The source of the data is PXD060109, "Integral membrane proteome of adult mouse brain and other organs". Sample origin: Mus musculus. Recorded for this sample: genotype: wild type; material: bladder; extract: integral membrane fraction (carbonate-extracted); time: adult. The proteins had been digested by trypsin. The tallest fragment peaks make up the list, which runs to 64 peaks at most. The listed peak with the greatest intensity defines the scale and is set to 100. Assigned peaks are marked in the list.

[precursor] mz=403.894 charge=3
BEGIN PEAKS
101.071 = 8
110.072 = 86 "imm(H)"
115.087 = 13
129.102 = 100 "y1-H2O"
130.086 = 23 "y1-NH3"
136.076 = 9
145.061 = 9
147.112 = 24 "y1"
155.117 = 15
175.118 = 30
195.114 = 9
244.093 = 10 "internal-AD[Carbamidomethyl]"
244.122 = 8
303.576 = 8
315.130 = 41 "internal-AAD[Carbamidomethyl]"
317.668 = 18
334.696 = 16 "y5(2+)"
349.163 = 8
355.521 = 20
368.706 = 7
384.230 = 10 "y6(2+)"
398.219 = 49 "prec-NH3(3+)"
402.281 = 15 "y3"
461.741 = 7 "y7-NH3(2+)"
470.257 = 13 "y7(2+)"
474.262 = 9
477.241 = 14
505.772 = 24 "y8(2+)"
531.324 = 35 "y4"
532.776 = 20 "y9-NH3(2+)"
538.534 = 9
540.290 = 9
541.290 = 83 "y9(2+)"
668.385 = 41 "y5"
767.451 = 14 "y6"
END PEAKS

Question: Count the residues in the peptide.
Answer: Length: 10 residues.

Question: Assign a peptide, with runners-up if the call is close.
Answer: KAAD[Carbamidomethyl]VHEVRK
Certainty: 0.90

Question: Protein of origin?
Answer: Pyruvate kinase PKM (Pkm, P52480), residues 247 to 256.

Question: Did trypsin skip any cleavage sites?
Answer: The enzyme failed to cut after K1 and R9, giving a count of 2.